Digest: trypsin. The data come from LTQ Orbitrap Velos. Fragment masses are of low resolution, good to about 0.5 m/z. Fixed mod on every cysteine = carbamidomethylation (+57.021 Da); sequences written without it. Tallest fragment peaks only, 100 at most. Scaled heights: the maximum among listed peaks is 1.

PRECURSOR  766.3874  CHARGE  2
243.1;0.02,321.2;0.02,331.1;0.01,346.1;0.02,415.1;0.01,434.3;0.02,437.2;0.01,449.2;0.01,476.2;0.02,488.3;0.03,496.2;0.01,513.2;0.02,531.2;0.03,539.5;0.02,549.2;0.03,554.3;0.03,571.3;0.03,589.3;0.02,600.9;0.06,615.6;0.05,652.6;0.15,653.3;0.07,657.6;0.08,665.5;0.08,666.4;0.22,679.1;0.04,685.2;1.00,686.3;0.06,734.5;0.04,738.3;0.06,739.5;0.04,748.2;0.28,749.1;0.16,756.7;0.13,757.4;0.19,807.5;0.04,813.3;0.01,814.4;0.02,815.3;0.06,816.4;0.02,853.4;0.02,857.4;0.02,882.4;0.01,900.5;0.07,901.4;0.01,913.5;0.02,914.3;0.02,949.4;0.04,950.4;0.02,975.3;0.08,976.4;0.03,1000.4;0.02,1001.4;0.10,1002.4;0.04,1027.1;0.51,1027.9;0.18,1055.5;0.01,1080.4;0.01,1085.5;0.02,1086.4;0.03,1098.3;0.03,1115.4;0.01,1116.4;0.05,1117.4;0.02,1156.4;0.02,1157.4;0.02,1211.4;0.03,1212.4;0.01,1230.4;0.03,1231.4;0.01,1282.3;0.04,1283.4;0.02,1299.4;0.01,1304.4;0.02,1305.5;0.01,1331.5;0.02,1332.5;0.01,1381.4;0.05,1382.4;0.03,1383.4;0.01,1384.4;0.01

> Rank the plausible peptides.
SLTNDWEDHLAVK[Label:2H(4)] (confident)

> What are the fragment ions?
  531.2 b5
  554.3 y5-NH3
  571.3 y5
  615.6 y10++
  666.4 y11++
  757.4 parent-H2O++
  815.3 y7
  816.4 y7 iso1
  1001.4 y8
  1002.4 y8 iso1
  1098.3 b9
  1116.4 y9
  1117.4 y9 iso1
  1211.4 b10
  1230.4 y10
  1231.4 y10 iso1
  1282.3 b11
  1283.4 b11 iso1
  1331.5 y11
  1332.5 y11 iso1
  1381.4 b12
  1382.4 b12 iso1

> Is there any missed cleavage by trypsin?
No, none.

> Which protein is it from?
Heat shock protein HSP 90-alpha (HSP90AA1, P07900), residues 315 to 327; it is shared, with other genes numbering 1.

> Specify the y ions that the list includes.
y5, y7, y8, y9, y10 and y11.